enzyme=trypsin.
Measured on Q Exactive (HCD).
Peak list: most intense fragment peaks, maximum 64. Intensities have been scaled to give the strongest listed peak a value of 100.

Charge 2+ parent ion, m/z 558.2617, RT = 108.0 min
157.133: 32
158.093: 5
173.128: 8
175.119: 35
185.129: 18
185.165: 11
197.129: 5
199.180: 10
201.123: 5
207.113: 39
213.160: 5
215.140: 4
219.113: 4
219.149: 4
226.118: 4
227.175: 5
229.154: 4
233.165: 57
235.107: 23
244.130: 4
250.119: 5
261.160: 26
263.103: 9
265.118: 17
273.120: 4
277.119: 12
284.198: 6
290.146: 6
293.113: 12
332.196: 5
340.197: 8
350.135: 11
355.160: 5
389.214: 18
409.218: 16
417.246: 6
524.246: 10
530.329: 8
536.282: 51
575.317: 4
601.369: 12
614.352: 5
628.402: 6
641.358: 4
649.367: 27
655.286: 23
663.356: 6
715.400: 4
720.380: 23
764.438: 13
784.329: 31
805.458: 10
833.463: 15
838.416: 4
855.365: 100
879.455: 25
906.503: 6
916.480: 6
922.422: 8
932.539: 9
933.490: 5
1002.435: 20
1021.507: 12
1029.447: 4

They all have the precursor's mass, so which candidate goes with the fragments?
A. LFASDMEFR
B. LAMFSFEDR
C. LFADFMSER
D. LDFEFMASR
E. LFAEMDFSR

E fits best. The number of matched b and y ions is 6 for A, 4 for B, 6 for C, 2 for D and 9 for E.

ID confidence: confident, 99%
Interpreted peaks: y1-NH3 158.09 | y1 175.12 | a2 233.17 | b2 261.16 | b3 332.20 | int DFS 350.14 | y3 409.22 | y4 524.25 | y5 655.29 | y6 784.33 | y7 855.37 | y8 1002.44
Probably mixed in: YELDKDTGVIFVDR, charge 3, m/z 557.28; its peaks: y2 290.15 | b2 293.11 | y3 389.21 | y4 536.28 | y5 649.37 | y7 805.46 | y8 906.50